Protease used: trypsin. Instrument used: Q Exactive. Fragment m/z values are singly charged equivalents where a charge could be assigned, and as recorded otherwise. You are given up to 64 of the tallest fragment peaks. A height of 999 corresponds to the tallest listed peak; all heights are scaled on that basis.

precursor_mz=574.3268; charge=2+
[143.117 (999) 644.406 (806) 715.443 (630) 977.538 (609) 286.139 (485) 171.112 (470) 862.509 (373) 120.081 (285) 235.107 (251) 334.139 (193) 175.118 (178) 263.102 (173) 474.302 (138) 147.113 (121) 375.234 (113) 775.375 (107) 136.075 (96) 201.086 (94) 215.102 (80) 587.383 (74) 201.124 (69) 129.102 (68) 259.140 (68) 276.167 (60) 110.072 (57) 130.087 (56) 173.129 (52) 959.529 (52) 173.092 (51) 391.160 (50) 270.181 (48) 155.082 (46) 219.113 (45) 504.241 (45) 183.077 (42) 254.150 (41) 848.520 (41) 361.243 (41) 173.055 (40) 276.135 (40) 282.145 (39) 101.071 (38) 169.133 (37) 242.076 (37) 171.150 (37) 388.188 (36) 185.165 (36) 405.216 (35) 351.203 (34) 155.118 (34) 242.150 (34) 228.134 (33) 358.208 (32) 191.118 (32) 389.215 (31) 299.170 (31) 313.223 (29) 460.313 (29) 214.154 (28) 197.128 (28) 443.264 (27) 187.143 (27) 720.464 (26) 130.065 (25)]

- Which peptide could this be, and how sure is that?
  AVDFAGLVVTR
Confidence: 0.99

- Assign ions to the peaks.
  120.081: imm F, 143.117: a2, 171.112: b2, 173.129: internal-VT-CO, 175.118: y1, 191.118: internal-FA-CO, 201.124: internal-VT, 215.102: internal-VD, 219.113: internal-FA, 235.107: internal-DF-CO, 242.150: internal-AGL, 259.140: y2-NH3, 263.102: internal-DF, 270.181: internal-GLV, 276.135: internal-FAG, 276.167: y2, 286.139: b3, 334.139: internal-DFA, 358.208: y3-NH3, 375.234: y3, 389.215: internal-FAGL, 391.160: internal-DFAG, 474.302: y4, 504.241: b5, 587.383: y5, 644.406: y6, 715.443: y7, 862.509: y8, 959.529: y9-H2O, 977.538: y9

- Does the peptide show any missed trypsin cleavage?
  No site was missed.